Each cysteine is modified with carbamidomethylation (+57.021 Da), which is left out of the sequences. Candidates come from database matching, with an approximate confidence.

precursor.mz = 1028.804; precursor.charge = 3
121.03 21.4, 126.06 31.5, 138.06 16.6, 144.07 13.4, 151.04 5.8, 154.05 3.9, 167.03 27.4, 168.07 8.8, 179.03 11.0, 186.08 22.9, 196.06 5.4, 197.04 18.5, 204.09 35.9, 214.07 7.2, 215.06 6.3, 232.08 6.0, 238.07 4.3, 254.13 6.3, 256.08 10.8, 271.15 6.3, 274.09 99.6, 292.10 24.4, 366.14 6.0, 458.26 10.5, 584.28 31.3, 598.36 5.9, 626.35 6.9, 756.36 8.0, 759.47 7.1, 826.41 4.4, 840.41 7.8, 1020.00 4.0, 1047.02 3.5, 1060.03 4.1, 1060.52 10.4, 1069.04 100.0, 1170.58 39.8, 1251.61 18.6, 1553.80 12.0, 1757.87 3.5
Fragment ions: none made
Top candidate: no peptide assigned

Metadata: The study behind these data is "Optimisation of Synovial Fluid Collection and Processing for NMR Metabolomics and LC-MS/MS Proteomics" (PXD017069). The analysed material came from Equus caballus. Methodological study optimising the collection and processing of equine synovial fluid for NMR metabolomics and LC-MS/MS proteomics. The proteomics part tests reproducibility of native synovial fluid digestion versus ProteoMiner bead enrichment, on-bead digestion, and the addition of a Lys-C pre-digestion step before trypsin, with replicate digests. The sample: material: synovial fluid; digestion: Lys-C then trypsin. Proteins were proteolysed with trypsin. Acquisition instrument: Q Exactive.